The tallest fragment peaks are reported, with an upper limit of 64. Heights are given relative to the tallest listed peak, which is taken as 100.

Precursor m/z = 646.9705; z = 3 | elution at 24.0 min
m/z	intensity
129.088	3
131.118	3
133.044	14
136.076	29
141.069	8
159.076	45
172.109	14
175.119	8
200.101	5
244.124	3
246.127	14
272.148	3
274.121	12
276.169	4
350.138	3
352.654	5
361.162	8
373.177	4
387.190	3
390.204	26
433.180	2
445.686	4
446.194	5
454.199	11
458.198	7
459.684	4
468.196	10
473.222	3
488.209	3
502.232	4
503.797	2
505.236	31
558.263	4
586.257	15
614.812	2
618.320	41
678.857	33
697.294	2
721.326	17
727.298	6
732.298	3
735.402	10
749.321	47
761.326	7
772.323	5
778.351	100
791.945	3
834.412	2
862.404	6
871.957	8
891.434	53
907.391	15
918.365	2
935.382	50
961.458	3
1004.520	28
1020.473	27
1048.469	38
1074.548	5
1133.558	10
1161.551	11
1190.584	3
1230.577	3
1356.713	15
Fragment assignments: 175.119: y1 +R; 276.169: y2 +T; 505.236: y4 +DN; 618.320: y5 +L; 778.351: y6 +C(+57.02); 891.434: y7 +L; 1004.520: y8 +L; 1190.584: y9 +E(+57.02); 458.198: b4; 586.257: b5 +Q; 749.321: b6 +Y; 935.382: b7 +E(+57.02); 468.196: b7++; 1048.469: b8 +L; 1161.551: b9 +L; 488.209: y4-NH3; 761.326: y6-NH3; 732.298: b6-NH3; 918.365: b7-NH3; 459.684: b7-NH3++; 159.076: a2; 558.263: a5; 721.326: a6; 907.391: a7; 1020.473: a8; 1133.558: a9; 246.127: internal LC(+57.02)-CO; 274.121: internal LC(+57.02); 502.232: internal LC(+57.02)LD; 133.044: imm C(cam); 136.076: imm Y
Proposed peptide: ADRDQYE(+57.02)LLC(+57.02)LDNTR (75%) / other (25%)
Neutral mass: 1937.890 Da

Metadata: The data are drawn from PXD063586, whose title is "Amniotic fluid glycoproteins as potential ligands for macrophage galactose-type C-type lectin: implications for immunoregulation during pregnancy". The sample comes from Homo sapiens. The sample: material: amniotic fluid. The enzyme used for digestion was trypsin. Run on Orbitrap Exploris 480.